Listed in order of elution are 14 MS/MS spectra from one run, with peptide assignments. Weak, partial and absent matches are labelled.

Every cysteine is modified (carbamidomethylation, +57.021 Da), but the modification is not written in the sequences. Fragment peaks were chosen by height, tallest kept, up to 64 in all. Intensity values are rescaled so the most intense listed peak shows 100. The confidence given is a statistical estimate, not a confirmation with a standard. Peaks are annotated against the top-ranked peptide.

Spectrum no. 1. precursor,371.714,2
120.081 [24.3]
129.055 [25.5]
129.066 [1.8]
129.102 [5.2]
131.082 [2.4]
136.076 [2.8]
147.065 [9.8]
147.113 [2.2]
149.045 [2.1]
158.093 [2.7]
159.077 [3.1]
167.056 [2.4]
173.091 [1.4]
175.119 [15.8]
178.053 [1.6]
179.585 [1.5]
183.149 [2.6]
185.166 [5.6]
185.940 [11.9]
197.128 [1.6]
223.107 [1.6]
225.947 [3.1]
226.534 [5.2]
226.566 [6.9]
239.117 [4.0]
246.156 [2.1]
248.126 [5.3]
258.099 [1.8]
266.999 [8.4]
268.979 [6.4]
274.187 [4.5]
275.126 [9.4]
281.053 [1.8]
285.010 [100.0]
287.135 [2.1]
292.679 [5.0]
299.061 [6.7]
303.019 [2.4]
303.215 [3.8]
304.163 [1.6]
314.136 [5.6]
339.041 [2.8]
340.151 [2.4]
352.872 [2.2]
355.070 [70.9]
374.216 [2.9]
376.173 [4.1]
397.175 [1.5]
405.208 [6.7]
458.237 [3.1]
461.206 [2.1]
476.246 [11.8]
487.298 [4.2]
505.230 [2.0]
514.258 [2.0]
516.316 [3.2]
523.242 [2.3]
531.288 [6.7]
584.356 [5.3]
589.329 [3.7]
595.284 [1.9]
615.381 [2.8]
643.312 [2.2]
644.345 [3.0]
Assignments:
131.082,a(2)
158.093,y(1)-NH3
159.077,b(2)
175.119,y(1)
246.156,y(2)
292.679,y(5)(2+)
374.216,y(3)
487.298,y(4)
584.356,y(5)
Sequence: GTPLQAR (90%)
Modifications: none | Precursor neutral mass: 741.413 Da
Probable second peptide in the scan: HHTFLATER, 3+, precursor 371.19. Ions: b(2) 275.126, y(2) 304.163, b(3) 376.173, y(3) 405.208, y(4) 476.246, b(4) 523.242, y(5) 589.329

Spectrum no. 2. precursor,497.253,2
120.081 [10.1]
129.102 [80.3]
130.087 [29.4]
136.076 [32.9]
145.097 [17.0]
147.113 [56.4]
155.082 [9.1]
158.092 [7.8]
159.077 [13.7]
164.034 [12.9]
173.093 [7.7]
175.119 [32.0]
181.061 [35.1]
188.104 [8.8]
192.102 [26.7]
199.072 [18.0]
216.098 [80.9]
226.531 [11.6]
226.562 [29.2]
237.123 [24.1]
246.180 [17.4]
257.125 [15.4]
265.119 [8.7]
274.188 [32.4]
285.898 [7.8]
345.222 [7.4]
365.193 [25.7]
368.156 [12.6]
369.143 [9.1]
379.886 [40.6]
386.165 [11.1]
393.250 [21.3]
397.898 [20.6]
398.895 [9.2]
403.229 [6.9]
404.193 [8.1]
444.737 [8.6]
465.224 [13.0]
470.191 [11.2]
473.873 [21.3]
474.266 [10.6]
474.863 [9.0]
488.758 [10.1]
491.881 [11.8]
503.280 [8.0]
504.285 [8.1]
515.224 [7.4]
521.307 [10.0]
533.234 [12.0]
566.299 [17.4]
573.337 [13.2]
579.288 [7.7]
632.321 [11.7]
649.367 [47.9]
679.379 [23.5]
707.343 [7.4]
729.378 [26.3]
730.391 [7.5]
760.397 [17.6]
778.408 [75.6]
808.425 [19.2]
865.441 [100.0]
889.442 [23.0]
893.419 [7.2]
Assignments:
120.081,imm. F
129.102,y(1)-H2O
130.087,y(1)-NH3
147.113,y(1)
188.104,a(2)
199.072,b(2)-NH3
216.098,b(2)
246.180,y(2)
257.125,GAQ internal
386.165,QEGA internal
393.250,y(3)
404.193,GAQF internal
444.737,y(8)-H2O(2+)
504.285,y(4)-NH3
521.307,y(4)
649.367,y(6)
760.397,y(7)-H2O
778.408,y(7)
889.442,y(8)-NH3
Sequence: SQEGAQFVK (99%)
Modifications: none | Precursor neutral mass: 992.491 Da
Probable second peptide in the scan: KGELYEVR, 2+, precursor 497.27. Ions: y(1) 175.119, y(2) 274.188, y(3) 403.229, y(5) 679.379, y(6) 808.425, y(7) 865.441

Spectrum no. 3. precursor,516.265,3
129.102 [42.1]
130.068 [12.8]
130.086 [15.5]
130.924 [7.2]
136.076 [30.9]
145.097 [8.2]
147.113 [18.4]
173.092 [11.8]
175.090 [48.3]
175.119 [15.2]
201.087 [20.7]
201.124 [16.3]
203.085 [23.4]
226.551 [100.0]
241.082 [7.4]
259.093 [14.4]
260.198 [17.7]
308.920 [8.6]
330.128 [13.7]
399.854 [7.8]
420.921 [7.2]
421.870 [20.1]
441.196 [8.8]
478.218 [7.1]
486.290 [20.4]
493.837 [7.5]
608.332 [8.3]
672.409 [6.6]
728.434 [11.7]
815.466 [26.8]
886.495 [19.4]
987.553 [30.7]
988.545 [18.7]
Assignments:
129.102,y(1)-H2O
130.086,y(1)-NH3
147.113,y(1)
175.090,a(2)
203.085,b(2)
260.198,y(2)
330.128,AEE internal
486.290,y(4)
608.332,y(12)(2+)
728.434,y(7)
815.466,y(8)
886.495,y(9)
987.553,y(10)
Sequence: MAEEVTASGGKPELK (99%)
Modifications: none | Precursor neutral mass: 1545.773 Da

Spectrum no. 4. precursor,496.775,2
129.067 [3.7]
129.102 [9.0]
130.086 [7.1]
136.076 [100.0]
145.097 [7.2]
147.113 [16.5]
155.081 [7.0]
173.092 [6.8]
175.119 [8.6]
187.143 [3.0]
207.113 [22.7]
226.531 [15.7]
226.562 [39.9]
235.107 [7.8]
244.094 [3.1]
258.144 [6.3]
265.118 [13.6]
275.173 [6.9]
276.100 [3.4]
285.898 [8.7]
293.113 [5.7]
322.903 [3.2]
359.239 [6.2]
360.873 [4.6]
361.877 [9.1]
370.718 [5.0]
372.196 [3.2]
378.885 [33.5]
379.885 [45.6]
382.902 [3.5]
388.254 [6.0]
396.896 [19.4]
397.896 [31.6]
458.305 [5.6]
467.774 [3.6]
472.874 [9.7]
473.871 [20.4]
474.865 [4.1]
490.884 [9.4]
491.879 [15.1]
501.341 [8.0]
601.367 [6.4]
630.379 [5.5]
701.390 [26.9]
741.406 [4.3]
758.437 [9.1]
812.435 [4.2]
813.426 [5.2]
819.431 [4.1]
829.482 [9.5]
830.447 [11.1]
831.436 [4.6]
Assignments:
129.102,y(1)-H2O
130.086,y(1)-NH3
136.076,imm. Y
147.113,y(1)
207.113,a(2)
235.107,b(2)
258.144,y(2)-NH3
275.173,y(2)
370.718,y(6)-H2O(2+)
388.254,y(3)
501.341,y(4)
630.379,y(5)
741.406,y(6)-NH3
758.437,y(6)
829.482,y(7)
Sequence: YAQEILQK (99%)
Modifications: none | Precursor neutral mass: 991.535 Da

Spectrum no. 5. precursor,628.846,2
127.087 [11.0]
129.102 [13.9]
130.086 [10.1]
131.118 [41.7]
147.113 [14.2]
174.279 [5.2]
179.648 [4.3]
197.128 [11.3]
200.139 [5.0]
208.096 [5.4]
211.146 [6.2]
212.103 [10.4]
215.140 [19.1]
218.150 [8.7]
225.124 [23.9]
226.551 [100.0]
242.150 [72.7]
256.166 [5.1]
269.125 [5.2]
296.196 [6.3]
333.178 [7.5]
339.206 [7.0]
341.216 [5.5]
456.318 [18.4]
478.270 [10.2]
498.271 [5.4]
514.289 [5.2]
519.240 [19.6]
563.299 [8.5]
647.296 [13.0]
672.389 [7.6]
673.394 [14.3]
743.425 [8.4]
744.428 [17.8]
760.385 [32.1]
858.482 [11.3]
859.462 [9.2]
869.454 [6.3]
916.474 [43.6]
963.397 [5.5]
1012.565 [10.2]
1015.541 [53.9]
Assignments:
129.102,y(1)-H2O
130.086,y(1)-NH3
147.113,y(1)
200.139,y(2)-H2O
218.150,y(2)
225.124,b(2)-NH3
242.150,b(2)
256.166,VGV internal
333.178,y(3)
341.216,b(3)
519.240,y(5)
563.299,y(11)-H2O(2+)
647.296,y(6)
760.385,y(7)
859.462,y(8)
916.474,y(9)
1015.541,y(10)
Sequence: LQVGVIQGEDAK (99%)
Modifications: none | From protein: Cytochrome b5 heme-binding domain-containing protein (FOMPIDRAFT_1138891, S8ERQ4) | Precursor neutral mass: 1255.677 Da

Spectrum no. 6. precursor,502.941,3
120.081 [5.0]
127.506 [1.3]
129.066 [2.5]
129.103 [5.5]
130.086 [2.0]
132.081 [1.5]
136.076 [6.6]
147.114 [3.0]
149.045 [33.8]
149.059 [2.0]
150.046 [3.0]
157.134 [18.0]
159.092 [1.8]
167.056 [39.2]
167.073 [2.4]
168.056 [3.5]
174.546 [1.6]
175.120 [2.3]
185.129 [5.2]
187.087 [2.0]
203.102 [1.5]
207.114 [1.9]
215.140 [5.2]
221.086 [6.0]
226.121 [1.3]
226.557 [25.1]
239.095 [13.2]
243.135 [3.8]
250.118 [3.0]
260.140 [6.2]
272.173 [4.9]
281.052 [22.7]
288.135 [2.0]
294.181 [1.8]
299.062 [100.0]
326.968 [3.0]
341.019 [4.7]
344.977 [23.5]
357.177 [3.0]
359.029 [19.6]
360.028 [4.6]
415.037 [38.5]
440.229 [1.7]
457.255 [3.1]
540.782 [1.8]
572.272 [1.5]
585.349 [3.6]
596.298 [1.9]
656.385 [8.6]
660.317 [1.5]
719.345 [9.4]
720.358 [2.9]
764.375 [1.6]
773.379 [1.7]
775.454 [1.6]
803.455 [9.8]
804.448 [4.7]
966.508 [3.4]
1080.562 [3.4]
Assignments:
120.081,imm. F
129.103,y(1)-H2O
130.086,y(1)-NH3
136.076,imm. Y
147.114,y(1)
157.134,a(2)
185.129,b(2)
540.782,y(9)(2+)
585.349,y(5)
596.298,y(10)-H2O(2+)
656.385,y(6)
803.455,y(7)
1080.562,y(9)
Sequence: AILENYFAGRPQK (90%)
Modifications: none | From protein: Formate dehydrogenase (FOMPIDRAFT_1168917, S8F027) | Precursor neutral mass: 1505.801 Da

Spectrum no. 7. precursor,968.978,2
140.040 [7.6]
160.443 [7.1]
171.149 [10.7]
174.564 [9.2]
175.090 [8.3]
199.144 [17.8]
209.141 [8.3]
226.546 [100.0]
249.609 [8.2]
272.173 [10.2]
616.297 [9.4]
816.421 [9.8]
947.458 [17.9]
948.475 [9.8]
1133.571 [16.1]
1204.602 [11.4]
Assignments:
171.149,a(2)
199.144,b(2)
272.173,y(2)
616.297,y(5)
816.421,y(7)
947.458,y(8)
1133.571,y(10)
1204.602,y(11)
Sequence: VVVTSSCASVMTVQSEPR (90%)
Modifications: only the fixed ones | From protein: NAD-binding protein (FOMPIDRAFT_162620, S8F2T9) | Precursor neutral mass: 1935.941 Da

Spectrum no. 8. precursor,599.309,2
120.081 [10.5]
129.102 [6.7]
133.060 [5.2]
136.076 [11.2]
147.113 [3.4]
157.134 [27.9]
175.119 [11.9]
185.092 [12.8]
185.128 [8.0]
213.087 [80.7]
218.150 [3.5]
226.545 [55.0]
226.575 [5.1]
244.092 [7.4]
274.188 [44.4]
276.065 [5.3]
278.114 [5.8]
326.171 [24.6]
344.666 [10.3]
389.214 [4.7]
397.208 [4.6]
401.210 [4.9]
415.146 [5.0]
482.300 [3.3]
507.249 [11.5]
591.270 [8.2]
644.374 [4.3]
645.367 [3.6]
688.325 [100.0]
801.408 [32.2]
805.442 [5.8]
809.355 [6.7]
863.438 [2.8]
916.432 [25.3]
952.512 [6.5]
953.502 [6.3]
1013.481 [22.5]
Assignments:
157.134,a(2)
175.119,y(1)
185.092,PS internal
185.128,b(2)
213.087,PD internal
274.188,y(2)
326.171,LPD internal
344.666,y(6)(2+)
389.214,y(3)
397.208,b(4)
401.210,y(7)(2+)
415.146,PSDD internal
507.249,y(9)(2+)
591.270,y(5)
688.325,y(6)
801.408,y(7)
916.432,y(8)
1013.481,y(9)
Sequence: ALPDLPSDDVR (99%)
Modifications: none | From protein: Isoleucine--tRNA ligase, cytoplasmic (FOMPIDRAFT_38640, S8DYD4) | Precursor neutral mass: 1196.603 Da

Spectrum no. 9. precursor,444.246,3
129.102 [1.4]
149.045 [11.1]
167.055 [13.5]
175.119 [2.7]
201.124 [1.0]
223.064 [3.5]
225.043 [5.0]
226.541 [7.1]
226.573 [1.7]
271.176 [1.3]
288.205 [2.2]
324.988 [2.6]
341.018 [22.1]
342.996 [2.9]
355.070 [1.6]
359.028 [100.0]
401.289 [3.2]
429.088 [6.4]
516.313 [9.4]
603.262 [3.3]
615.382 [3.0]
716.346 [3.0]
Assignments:
175.119,y(1)
271.176,y(2)-NH3
288.205,y(2)
401.289,y(3)
516.313,y(4)
603.262,b(5)
615.382,y(5)
716.346,b(6)
Sequence: KTDEELVDIIR (90%)
Modifications: none | From protein: S-adenosylmethionine synthase (FOMPIDRAFT_1025924, S8DPI6) | Precursor neutral mass: 1329.716 Da

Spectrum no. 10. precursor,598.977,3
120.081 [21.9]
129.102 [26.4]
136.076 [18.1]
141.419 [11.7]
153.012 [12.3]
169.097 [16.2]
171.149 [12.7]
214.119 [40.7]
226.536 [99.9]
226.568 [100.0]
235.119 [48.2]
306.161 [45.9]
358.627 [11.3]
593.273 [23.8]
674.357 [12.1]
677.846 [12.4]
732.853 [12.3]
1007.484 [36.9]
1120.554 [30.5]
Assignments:
214.119,b(3)
306.161,y(2)
593.273,y(5)
677.846,y(12)(2+)
1007.484,y(9)
Sequence: GGVVQPHIVTDVTADMR (90%)
Modifications: none | Precursor neutral mass: 1793.909 Da

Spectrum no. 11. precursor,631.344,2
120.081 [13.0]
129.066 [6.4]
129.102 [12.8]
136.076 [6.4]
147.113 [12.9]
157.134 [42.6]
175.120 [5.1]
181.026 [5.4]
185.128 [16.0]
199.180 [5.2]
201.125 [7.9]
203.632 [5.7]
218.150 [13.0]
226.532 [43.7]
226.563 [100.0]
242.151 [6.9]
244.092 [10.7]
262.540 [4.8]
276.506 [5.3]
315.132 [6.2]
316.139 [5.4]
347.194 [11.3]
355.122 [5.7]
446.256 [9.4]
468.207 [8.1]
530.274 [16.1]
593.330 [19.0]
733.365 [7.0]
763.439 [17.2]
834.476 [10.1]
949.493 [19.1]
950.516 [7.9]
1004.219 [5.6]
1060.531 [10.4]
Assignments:
120.081,imm. F
129.066,AG internal
129.102,y(1)-H2O
147.113,y(1)
157.134,a(2)
185.128,b(2)
201.125,y(2)-NH3
218.150,y(2)
242.151,LQ internal
244.092,QD internal
315.132,QDA internal
347.194,y(3)
446.256,y(4)
530.274,y(10)-H2O(2+)
593.330,y(5)
763.439,y(7)
834.476,y(8)
949.493,y(9)
1060.531,y(10)-NH3
Sequence: ALQDAGLFVEAK (99%)
Modifications: none | From protein: valine--tRNA ligase (FOMPIDRAFT_1153714, S8DM94) | Precursor neutral mass: 1260.673 Da

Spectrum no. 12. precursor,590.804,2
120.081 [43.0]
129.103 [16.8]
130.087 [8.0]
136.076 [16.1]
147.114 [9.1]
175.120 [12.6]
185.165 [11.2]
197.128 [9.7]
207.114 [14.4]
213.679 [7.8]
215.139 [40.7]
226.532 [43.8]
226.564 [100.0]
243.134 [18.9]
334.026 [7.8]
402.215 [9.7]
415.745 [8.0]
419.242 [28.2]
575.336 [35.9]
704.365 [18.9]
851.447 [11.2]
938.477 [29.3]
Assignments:
120.081,imm. F
175.120,y(1)
197.128,VP internal
215.139,a(2)
243.134,b(2)
402.215,y(3)-NH3
419.242,y(3)
575.336,y(5)
704.365,y(6)
851.447,y(7)
938.477,y(8)
Sequence: ELSFEGVPFR (99%)
Modifications: none | Precursor neutral mass: 1179.593 Da

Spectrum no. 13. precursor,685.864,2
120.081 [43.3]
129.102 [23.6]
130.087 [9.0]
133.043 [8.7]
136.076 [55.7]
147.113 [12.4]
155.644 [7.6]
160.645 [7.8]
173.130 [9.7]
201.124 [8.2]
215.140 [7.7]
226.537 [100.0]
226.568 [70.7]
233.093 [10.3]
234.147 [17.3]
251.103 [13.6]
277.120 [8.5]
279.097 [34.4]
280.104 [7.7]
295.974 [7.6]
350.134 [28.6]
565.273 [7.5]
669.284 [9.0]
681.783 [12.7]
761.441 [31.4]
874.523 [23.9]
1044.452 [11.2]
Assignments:
120.081,imm. F
129.102,y(1)-H2O
130.087,y(1)-NH3
136.076,imm. Y
147.113,y(1)
215.140,TL internal
251.103,a(2)
279.097,b(2)
350.134,b(3)
761.441,y(7)
874.523,y(8)
Sequence: YDAFLASETLIK (90%)
Modifications: none | From protein: Ribosomal protein (FOMPIDRAFT_1023591, S8EC97) | Precursor neutral mass: 1369.713 Da

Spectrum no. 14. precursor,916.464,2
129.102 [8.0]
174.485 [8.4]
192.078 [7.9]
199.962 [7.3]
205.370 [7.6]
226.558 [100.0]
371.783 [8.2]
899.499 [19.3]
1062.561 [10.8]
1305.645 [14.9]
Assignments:
899.499,y(8)
1062.561,y(9)
1305.645,y(11)
Sequence: IDQAVDQYLAELNPSR (60%)
Precursor neutral mass: 1830.913 Da

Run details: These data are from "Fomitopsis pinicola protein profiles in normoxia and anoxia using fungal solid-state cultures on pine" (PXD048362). The sample was obtained from Fomitopsis pinicola. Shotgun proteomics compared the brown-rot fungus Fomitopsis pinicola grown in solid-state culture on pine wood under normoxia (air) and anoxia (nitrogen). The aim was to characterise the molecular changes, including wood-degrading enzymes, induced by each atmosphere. enzyme=trypsin. Analysis was carried out on Orbitrap Exploris 480.